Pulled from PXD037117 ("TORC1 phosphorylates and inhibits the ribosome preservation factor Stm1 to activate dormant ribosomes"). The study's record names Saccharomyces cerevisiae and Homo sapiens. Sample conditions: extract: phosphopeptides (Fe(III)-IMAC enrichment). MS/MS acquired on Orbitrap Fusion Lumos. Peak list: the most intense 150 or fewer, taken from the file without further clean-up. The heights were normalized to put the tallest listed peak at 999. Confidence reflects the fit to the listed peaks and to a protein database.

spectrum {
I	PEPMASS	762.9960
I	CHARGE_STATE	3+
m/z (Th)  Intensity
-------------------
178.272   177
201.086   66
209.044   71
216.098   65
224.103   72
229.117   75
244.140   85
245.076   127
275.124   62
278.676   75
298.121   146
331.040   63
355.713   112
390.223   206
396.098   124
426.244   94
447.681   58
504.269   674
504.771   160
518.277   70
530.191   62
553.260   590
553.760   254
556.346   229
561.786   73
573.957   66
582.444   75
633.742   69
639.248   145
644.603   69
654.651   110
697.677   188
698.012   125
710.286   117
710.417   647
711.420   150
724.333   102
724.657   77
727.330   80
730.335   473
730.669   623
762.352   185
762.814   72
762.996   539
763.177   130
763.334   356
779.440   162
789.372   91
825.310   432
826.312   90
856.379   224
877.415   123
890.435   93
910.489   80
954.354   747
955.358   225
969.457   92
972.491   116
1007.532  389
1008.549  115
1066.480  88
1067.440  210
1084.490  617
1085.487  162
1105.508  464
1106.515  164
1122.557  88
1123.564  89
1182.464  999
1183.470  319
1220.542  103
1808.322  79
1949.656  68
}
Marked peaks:
m/z 229.117: int ID
m/z 244.140: b2+
m/z 245.076: int DE
m/z 278.676: y5++
m/z 355.713: y7++
m/z 390.223: y8-H3PO4++
m/z 396.098: int PMS[Phospho]
m/z 426.244: b4-H3PO4+
m/z 504.269: y10-H3PO4++
m/z 504.771: y10-H3PO4++ isotope
m/z 553.260: y10++
m/z 553.760: y10++ isotope
m/z 556.346: y5+
m/z 561.786: y11-H3PO4++
m/z 639.248: b5+
m/z 710.286: b6+
m/z 710.417: y7+
m/z 711.420: y7+ isotope
m/z 727.330: b7-H3PO4+
m/z 730.335: p-H3PO4+++
m/z 730.669: p-H3PO4+++ isotope
m/z 762.996: p+++
m/z 763.334: p+++ isotope
m/z 779.440: y8-H3PO4+
m/z 825.310: b7+
m/z 826.312: b7+ isotope
m/z 856.379: b8-H3PO4+
m/z 877.415: y8+
m/z 954.354: b8+
m/z 955.358: b8+ isotope
m/z 969.457: b9-H3PO4+
m/z 1007.532: y10-H3PO4+
m/z 1008.549: y10-H3PO4+ isotope
m/z 1067.440: b9+
m/z 1084.490: b10-H3PO4+
m/z 1085.487: b10-H3PO4+ isotope
m/z 1105.508: y10+
m/z 1106.515: y10+ isotope
m/z 1122.557: y11-H3PO4+
m/z 1123.564: y11-H3PO4+ isotope
m/z 1182.464: b10+
m/z 1183.470: b10+ isotope
m/z 1220.542: y11+
Shortlist: {"RSS[Phospho]IDADELDPMS[Phospho]PGPPSKK": "likely, 75%", "RS[Phospho]SIDADELDPMS[Phospho]PGPPSKK": "long shot, 25%"}
The fragments leave the site open.
Neutral mass: 2285.966 Da